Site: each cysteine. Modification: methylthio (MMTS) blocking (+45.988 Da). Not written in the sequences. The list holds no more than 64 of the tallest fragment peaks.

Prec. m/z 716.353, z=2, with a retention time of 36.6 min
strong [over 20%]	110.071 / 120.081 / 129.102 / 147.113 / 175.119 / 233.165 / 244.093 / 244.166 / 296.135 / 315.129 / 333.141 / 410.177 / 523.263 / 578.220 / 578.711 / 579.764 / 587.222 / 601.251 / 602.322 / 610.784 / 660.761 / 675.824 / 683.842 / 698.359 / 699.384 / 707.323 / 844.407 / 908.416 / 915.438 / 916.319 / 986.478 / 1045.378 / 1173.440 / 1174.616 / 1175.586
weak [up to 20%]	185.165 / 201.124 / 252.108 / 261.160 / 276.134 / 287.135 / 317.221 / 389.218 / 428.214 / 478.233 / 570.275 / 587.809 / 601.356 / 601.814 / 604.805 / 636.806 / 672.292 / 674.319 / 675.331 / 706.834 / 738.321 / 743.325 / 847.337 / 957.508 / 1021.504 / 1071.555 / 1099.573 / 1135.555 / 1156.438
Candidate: SSSALAAPDTTADPK (highly likely)
Modified residues: none
Monoisotopic mass: 1430.6889 Da
Intensity explained: 22%
Bonds covered: 6 of 14
Residues the ladder does not order: S1-A4, P8-D13
Labelled peaks:
| m/z | ion |
|---|---|
| 129.10 | y1-H2O+ |
| 147.11 | y1+ |
| 244.09 | b3-H2O+ |
| 244.17 | y2+ |
| 315.13 | b4-H2O+ |
| 333.14 | b4+ |
| 428.21 | b5-H2O+ |
| 844.41 | y8+ |
| 915.44 | y9+ |
| 986.48 | y10+ |
| 1099.57 | y11+ |

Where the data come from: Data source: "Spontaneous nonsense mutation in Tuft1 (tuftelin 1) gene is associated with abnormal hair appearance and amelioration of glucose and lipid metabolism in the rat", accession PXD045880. This sample is of Rattus norvegicus origin. The sample: strain: BXH6 recombinant inbred; material: liver; genotype: wild type. The peptides come from proteins digested with trypsin. Instrument: Orbitrap Exploris 480; fragmentation: HCD.